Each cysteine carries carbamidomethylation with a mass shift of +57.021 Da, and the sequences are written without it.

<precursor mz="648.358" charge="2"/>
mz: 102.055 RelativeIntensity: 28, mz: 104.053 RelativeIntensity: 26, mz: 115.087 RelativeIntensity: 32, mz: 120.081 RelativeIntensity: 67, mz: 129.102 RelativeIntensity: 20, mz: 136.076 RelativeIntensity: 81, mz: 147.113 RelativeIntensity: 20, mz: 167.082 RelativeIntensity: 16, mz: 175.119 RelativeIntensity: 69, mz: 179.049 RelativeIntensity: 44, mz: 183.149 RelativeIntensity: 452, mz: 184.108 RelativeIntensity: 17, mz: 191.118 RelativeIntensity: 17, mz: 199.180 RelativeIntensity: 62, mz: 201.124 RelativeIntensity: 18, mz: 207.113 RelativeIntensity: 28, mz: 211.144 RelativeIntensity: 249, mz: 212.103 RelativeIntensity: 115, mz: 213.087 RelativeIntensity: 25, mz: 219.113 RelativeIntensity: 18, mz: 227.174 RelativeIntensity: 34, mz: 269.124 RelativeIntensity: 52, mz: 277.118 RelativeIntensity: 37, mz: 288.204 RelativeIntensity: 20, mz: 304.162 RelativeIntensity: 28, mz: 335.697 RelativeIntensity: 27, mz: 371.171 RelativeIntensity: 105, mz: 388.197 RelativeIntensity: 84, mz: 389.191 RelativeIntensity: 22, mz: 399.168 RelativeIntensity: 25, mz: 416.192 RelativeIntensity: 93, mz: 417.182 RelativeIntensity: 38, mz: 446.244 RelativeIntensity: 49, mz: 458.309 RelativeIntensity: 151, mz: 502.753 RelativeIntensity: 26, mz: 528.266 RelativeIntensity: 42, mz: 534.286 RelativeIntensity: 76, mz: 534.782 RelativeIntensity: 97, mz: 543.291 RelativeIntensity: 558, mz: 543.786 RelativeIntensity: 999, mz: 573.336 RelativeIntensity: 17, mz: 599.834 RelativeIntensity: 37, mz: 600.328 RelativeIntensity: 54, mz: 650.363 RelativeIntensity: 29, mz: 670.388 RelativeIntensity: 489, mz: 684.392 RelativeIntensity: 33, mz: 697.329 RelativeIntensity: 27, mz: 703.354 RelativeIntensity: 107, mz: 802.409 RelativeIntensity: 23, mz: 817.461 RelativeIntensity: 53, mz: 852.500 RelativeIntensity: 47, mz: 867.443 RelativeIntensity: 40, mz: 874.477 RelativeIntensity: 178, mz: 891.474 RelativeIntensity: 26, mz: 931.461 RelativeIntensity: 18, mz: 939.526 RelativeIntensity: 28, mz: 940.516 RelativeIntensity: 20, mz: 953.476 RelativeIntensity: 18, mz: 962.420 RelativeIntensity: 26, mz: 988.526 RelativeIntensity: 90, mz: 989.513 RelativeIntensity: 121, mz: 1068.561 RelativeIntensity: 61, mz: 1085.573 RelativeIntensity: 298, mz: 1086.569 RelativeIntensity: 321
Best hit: PLPNGFPDGILR
Confidence: 99%
Modifications: none | Chemical formula: C60H94N16O16 | Theoretical neutral mass: 1294.7034 Da | Intensity explained: 60% | Bond coverage: 10 of 11 | Measured neutral mass: 1294.701 Da | Order not fixed by the main ion series: G9-I10
Explained peaks: imm. F 120.08 | y1 175.12 | a2 183.15 | int PN-CO 184.11 | int IL-CO 199.18 | b2 211.14 | int PN 212.10 | int PD 213.09 | int IL 227.17 | int PNG 269.12 | y2 288.20 | y6(2+) 335.70 | int PNGF 416.19 | y4 458.31 | y10-H2O(2+) 534.29 | y10-NH3(2+) 534.78 | y10(2+) 543.29 | y5 573.34 | y11(2+) 599.83 | y6 670.39 | y7 817.46 | y8 874.48 | y9 988.53 | y10 1085.57 | y10 iso1 1086.57

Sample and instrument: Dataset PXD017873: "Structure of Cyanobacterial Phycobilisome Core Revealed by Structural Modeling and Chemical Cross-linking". Sample organism: Synechocystis sp. PCC 6803 substr. GT-S. Sample conditions: treatment: BS3 chemical cross-linking. Enzymatic digestion was performed using trypsin. Mass spectrometer used: Q Exactive HF.